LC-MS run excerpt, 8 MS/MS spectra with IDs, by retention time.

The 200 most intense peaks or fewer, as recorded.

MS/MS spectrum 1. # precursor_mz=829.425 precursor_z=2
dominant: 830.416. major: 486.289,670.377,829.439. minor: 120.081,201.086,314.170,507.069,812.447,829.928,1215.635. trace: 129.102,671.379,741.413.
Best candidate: EALEAFNAAAPSPLEK
P(correct): 0.90
Molecular formula: C74H116N18O25
Calculated mass: 1656.8359 Da
Explained intensity: 46%
Neutral mass: 1656.835 Da
Assigned peaks: F immonium (120.081), y1-H2O+ (129.102), b2+ (201.086), b3+ (314.170), y4+ (486.289), y6+ (670.377), y6+ iso1 (671.379), y7+ (741.413), y8+ (812.447), y12+ (1215.635)

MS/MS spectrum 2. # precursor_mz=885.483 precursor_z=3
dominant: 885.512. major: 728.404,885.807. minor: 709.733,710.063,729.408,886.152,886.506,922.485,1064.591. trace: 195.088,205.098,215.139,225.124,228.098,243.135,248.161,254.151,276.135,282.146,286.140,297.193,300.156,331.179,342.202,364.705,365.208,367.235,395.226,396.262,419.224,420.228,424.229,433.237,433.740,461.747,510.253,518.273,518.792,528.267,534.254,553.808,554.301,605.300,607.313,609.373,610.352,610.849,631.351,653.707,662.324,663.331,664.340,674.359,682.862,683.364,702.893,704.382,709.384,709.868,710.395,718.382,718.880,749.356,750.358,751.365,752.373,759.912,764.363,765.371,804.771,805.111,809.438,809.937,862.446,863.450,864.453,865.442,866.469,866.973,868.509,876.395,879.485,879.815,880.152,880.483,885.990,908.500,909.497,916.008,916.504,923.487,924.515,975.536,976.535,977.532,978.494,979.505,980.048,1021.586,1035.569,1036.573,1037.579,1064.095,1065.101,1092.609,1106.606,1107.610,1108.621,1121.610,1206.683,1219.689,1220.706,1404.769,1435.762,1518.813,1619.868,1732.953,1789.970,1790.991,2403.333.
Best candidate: ELGLDPAKVNVNGGAIAIGHPIGASGAR
P(correct): 0.99
Molecular formula: C115H192N36O36
Calculated mass: 2653.4300 Da
Explained intensity: 47%
Neutral mass: 2653.427 Da
Assigned peaks: internal GH (195.088), a2+ (215.139), b2-H2O+ (225.124), b2+ (243.135), b3-H2O+ (282.146), internal GLD (286.140), internal PAK (297.193), b3+ (300.156), y8++ (364.705), y8++ iso1 (365.208), b4-H2O+ (395.226), internal PAKV (396.262), y9-H2O++ (424.229), y9++ (433.237), y9++ iso1 (433.740), y10++ (461.747), b5-H2O+ (510.253), y6+ (518.273), b5+ (528.267), y12++ (553.808), b6-H2O+ (607.313), internal PAKVNV (609.373), y13++ (610.352), y13++ iso1 (610.849), y7+ (631.351), b14-NH3++ (674.359), b14++ (682.862), b14++ iso1 (683.364), y16++ (702.893), b15-H2O++ (709.384), b15-NH3++ (709.868), b15++ (718.382), b15++ iso1 (718.880), y8+ (728.404), y8+ iso1 (729.408), y17++ (759.912), y26+++ (804.771), y26+++ iso1 (805.111), y18++ (809.438), y18++ iso1 (809.937), y19++ (866.469), y19++ iso1 (866.973), precursor-H2O+++ (879.485), precursor-H2O+++ iso1 (879.815), precursor-H2O+++ iso2 (880.152), precursor-H2O+++ iso3 (880.483), y20++ (916.008), y20++ iso1 (916.504), y10+ (922.485), y10+ iso1 (923.487), y21++ (980.048), y11+ (1035.569), y11+ iso1 (1036.573), y11+ iso2 (1037.579), y23++ (1064.095), y23++ iso1 (1064.591), y23++ iso2 (1065.101), y12+ (1106.606), y12+ iso1 (1107.610), y12+ iso2 (1108.621), y24++ (1121.610), y13+ (1219.689), y16+ (1404.769), b15+ (1435.762), y17+ (1518.813), b17+ (1619.868), b18+ (1732.953), b19+ (1789.970)

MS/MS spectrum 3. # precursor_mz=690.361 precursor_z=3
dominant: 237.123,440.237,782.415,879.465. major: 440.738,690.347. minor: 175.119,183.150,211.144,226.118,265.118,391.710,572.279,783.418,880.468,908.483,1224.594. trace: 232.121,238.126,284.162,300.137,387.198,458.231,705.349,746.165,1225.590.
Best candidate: TYPLGSILGGGSSPPLNAPDR
P(correct): 0.90
Molecular formula: C91H145N25O30
Calculated mass: 2068.0589 Da
Explained intensity: 84%
Neutral mass: 2068.061 Da
Assigned peaks: y1+ (175.119), internal PL-CO (183.150), internal PL (211.144), a2+ (237.123), a2+ iso1 (238.126), b2+ (265.118), y3+ (387.198), y7++ (391.710), y8++ (440.237), y8++ iso1 (440.738), y4+ (458.231), y5+ (572.279), y7+ (782.415), y7+ iso1 (783.418), y8+ (879.465), y8+ iso1 (880.468), y13+ (1224.594), y13+ iso1 (1225.590)

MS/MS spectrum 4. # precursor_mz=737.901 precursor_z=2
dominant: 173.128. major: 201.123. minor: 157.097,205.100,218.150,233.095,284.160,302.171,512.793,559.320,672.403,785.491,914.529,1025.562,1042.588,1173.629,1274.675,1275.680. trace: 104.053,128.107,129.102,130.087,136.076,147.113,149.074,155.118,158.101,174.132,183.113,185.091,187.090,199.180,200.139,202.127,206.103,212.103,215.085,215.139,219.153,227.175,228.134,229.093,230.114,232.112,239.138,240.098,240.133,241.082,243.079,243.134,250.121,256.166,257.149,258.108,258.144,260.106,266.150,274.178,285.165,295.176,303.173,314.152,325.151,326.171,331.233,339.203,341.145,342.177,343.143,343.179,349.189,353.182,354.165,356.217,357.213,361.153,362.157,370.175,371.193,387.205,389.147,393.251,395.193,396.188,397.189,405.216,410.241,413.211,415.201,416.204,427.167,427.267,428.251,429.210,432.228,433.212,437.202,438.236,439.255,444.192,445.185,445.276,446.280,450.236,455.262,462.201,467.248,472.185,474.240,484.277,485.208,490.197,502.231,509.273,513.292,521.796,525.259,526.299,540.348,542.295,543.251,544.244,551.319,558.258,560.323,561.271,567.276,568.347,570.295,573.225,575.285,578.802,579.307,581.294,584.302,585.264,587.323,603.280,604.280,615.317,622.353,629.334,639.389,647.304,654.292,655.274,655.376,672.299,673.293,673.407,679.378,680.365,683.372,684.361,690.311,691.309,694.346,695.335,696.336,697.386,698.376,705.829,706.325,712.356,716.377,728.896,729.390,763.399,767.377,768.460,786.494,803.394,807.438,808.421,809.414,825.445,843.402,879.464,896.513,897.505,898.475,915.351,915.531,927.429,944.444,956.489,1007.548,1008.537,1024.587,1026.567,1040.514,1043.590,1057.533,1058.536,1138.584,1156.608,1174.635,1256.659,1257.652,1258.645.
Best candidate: TVTMQELINNIAK
P(correct): 0.99
Molecular formula: C63H111N17O21S
Calculated mass: 1473.7861 Da
Explained intensity: 84%
Neutral mass: 1473.787 Da
Assigned peaks: M immonium (104.053), y1-H2O+ (129.102), y1-NH3+ (130.087), y1+ (147.113), a2+ (173.128), a2+ iso1 (174.132), b2-H2O+ (183.113), internal LI-CO (199.180), y2-H2O+ (200.139), b2+ (201.123), b2+ iso1 (202.127), internal TM-CO (205.100), internal TM-CO iso1 (206.103), internal TM-H2O (215.085), internal EL-CO (215.139), y2+ (218.150), y2+ iso1 (219.153), internal LI (227.175), internal IN (228.134), internal NN (229.093), internal QE-CO (230.114), internal MQ-CO (232.112), internal TM (233.095), internal QE-H2O (240.098), internal EL (243.134), internal QE (258.108), internal MQ (260.106), a3+ (274.178), b3-H2O+ (284.160), b3-H2O+ iso1 (285.165), b3+ (302.171), b3+ iso1 (303.173), y3+ (331.233), internal INN (342.177), internal TMQ-H2O (343.143), internal INN iso1 (343.179), internal QEL-H2O (353.182), internal ELI (356.217), internal TMQ (361.153), internal TMQ iso1 (362.157), internal QEL (371.193), internal MQE (389.147), y7++ (393.251), a4+ (405.216), internal NNIA (413.211), b4-H2O+ (415.201), b4-H2O+ iso1 (416.204), y4-H2O+ (427.267), y4-NH3+ (428.251), b4+ (433.212), y4+ (445.276), y4+ iso1 (446.280), internal LINN (455.262), internal QELI (484.277), internal TMQE (490.197), internal MQEL (502.231), y9-H2O++ (512.793), y9-H2O++ iso1 (513.292), y9++ (521.796), y5-NH3+ (542.295), b5-NH3+ (544.244), y5+ (559.320), y5+ iso1 (560.323), b5+ (561.271), y10-NH3++ (578.802), y10-NH3++ iso1 (579.307), y10++ (587.323), y11-NH3++ (629.334), y6-NH3+ (655.376), b6-H2O+ (672.299), y6+ (672.403), y6+ iso1 (673.407), b6+ (690.311), b6+ iso1 (691.309), precursor-H2O++ (728.896), y7-NH3+ (768.460), y7+ (785.491), y7+ iso1 (786.494), b7+ (803.394), y8-H2O+ (896.513), y8-NH3+ (897.505), b8-H2O+ (898.475), y8+ (914.529), y8+ iso1 (915.531), y9-NH3+ (1025.562), y9-NH3+ iso1 (1026.567), y9+ (1042.588), y9+ iso1 (1043.590), y10-NH3+ (1156.608), y10+ (1173.629), y10+ iso1 (1174.635), y11-H2O+ (1256.659), b11+ (1257.652), b11+ iso1 (1258.645), y11+ (1274.675), y11+ iso1 (1275.680)

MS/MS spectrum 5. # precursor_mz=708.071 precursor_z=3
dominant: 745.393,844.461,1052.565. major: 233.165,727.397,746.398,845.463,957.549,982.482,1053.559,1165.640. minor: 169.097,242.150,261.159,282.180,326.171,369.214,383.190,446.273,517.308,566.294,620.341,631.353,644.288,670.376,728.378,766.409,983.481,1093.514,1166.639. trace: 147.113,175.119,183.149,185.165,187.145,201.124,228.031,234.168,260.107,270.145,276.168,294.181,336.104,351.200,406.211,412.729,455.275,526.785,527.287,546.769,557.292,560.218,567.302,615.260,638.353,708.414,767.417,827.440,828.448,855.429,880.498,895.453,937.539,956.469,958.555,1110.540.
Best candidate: KVEAELGPIDILVNNAGITR
P(correct): 0.99
Molecular formula: C93H160N26O30
Calculated mass: 2121.1794 Da
Explained intensity: 62%
Neutral mass: 2121.191 Da
Assigned peaks: y1+ (175.119), internal AGI (242.150), b5-H2O++ (270.145), y2+ (276.168), internal PID (326.171), internal GPID (383.190), b8++ (412.729), y4+ (446.273), y5+ (517.308), b10++ (526.785), b10++ iso1 (527.287), b5+ (557.292), y6+ (631.353), b6+ (670.376), b7+ (727.397), y7-NH3+ (728.378), y7+ (745.393), y7+ iso1 (746.398), y8-NH3+ (827.440), y8-NH3+ iso1 (828.448), y8+ (844.461), y8+ iso1 (845.463), b9+ (937.539), y9+ (957.549), y9+ iso1 (958.555), b10+ (1052.565), b10+ iso1 (1053.559), b11+ (1165.640), b11+ iso1 (1166.639)
Likely co-fragmented peptide: FLPALSPATLQSESLGQSFK (3+, m/z 707.71): y1+ (147.113), b2+ (261.159), y2+ (294.181), y5+ (566.294), y7+ (766.409), y8+ (895.453), y9+ (982.482), y10+ (1110.540)

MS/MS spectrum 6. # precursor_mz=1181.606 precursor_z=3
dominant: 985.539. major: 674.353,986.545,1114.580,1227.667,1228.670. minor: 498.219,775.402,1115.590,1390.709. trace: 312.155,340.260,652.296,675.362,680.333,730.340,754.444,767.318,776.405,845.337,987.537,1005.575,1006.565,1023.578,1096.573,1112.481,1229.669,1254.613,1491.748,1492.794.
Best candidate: IILVNSNPATIMTDPDVADATYIEPITPEMVAK
P(correct): 0.90
Molecular formula: C157H256N36O52S2
Calculated mass: 3541.7936 Da
Explained intensity: 85%
Neutral mass: 3541.796 Da
Assigned peaks: internal PDV (312.155), b3+ (340.260), internal PDVAD (498.219), y6+ (674.353), y6+ iso1 (675.362), b7+ (754.444), y7+ (775.402), y7+ iso1 (776.405), y9+ (985.539), y9+ iso1 (986.545), b10-H2O+ (1005.575), b10-NH3+ (1006.565), b10+ (1023.578), y10-H2O+ (1096.573), y10+ (1114.580), y10+ iso1 (1115.590), y11+ (1227.667), y11+ iso1 (1228.670), y11+ iso2 (1229.669)

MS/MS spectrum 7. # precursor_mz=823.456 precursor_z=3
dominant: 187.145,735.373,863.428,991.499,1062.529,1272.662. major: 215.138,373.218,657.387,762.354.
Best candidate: TLTDLLILAGANPLAQQAQYPTR
P(correct): 0.90
Molecular formula: C110H182N30O34
Calculated mass: 2467.3435 Da
Explained intensity: 91%
Neutral mass: 2467.346 Da
Assigned peaks: a2+ (187.145), b2+ (215.138), y3+ (373.218), b6+ (657.387), y6+ (735.373), y7+ (863.428), y8+ (991.499), y9+ (1062.529), y11+ (1272.662)

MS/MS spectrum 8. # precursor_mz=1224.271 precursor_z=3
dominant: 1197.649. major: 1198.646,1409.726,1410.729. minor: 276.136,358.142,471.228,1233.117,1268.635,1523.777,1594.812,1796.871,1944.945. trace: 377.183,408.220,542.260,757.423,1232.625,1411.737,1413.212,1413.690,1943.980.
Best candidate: GAFTPEMIASMAPNPVIFAMANPDPEITPEEVKR
P(correct): 0.90
Molecular formula: C163H256N40O50S3
Calculated mass: 3669.7881 Da
Explained intensity: 85%
Neutral mass: 3669.791 Da
Assigned peaks: b3+ (276.136), internal PEM (358.142), b4+ (377.183), internal PEMI (471.228), y6+ (757.423), y10+ (1197.649), y10+ iso1 (1198.646), y22++ (1232.625), y22++ iso1 (1233.117), y12+ (1409.726), y12+ iso1 (1410.729), y12+ iso2 (1411.737), y13+ (1523.777), y14+ (1594.812), y16+ (1796.871), y17+ (1943.980)

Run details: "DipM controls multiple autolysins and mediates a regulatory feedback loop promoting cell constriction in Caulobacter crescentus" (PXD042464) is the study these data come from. The biological source of the sample is Caulobacter vibrioides. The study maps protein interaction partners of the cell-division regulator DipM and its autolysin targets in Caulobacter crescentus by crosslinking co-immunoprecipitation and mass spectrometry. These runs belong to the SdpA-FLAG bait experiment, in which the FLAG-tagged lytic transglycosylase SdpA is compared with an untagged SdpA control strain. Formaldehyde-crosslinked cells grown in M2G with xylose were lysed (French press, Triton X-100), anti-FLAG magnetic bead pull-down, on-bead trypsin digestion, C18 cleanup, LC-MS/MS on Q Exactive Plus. Digest: trypsin. Spectra from Q Exactive Plus, fragmentation method HCD.